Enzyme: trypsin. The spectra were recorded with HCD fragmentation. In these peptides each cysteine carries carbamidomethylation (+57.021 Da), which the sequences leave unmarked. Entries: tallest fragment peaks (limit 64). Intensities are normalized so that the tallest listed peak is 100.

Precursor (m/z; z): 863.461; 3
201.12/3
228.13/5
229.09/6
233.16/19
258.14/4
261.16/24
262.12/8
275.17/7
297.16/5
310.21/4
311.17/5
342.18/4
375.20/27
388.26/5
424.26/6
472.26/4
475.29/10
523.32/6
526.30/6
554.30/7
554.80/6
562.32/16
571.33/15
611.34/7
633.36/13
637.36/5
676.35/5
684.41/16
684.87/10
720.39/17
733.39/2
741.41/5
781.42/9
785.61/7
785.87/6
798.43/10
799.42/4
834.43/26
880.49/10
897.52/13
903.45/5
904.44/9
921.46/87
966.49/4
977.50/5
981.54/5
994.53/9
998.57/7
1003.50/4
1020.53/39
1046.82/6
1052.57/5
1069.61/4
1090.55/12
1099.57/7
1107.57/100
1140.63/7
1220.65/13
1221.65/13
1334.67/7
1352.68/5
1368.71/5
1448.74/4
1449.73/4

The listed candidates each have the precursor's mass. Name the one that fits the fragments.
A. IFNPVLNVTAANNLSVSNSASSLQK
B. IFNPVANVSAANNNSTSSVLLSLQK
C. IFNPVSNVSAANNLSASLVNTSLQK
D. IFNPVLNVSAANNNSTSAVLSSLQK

A

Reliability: 0.99
What each peak is:
  201.12 VT internal
  228.13 LN internal
  229.09 NN internal
  233.16 a2
  258.14 y2-NH3
  261.16 b2
  262.12 FN internal
  275.17 y2
  310.21 PVL internal
  311.17 NPV internal
  342.18 NNL internal
  375.20 b3
  388.26 y3
  424.26 NPVL internal
  472.26 b4
  475.29 y4
  523.32 PVLNV internal
  554.30 b5-NH3
  562.32 y5
  571.33 b5
  633.36 y6
  684.41 b6
  720.39 y7
  781.42 b7-NH3
  834.43 y8
  880.49 b8-NH3
  897.52 b8
  903.45 y9-H2O
  904.44 y9-NH3
  921.46 y9
  981.54 b9-NH3
  998.57 b9
  1003.50 y10-NH3
  1020.53 y10
  1052.57 b10-NH3
  1069.61 b10
  1090.55 y11-NH3
  1107.57 y11
  1140.63 b11
  1220.65 y12
  1221.65 y12 M+1
  1368.71 b13
  1448.74 y14
  1449.73 y14 M+1